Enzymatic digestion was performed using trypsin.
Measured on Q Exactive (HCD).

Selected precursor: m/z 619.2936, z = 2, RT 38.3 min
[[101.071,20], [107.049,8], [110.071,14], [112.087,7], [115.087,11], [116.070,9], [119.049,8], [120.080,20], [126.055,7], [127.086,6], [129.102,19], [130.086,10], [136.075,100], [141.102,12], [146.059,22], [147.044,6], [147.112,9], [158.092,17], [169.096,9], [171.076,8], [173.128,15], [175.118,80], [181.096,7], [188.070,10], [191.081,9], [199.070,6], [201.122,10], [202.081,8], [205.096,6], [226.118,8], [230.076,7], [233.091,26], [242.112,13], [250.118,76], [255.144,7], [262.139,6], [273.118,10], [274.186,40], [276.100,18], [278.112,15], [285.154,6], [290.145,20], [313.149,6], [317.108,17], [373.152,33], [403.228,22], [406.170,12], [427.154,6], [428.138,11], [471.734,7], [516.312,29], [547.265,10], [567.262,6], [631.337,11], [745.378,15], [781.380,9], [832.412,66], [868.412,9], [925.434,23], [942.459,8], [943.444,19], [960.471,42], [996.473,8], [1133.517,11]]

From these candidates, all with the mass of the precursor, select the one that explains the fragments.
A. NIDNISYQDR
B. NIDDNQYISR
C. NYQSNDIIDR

C (NYQSNDIIDR). b and y ions with a match: 3 for A, 1 for B and 10 for C.

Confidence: 99%
Fragment assignments: y1 = 175.118, y2 = 290.145, y3 = 403.228, y4 = 516.312, y5 = 631.337, y6 = 745.378, y7 = 832.412, y8 = 960.471, b2 = 278.112, b3 = 406.170, y1-17 = 158.092, y2-17 = 273.118, y8-18 = 942.459, y8-17 = 943.444, y8-18(2+) = 471.734, a2 = 250.118, int. SN = 202.081, int. ND = 230.076, int. SND = 317.108, imm Q = 101.071, imm R-17 = 112.087, imm Y = 136.075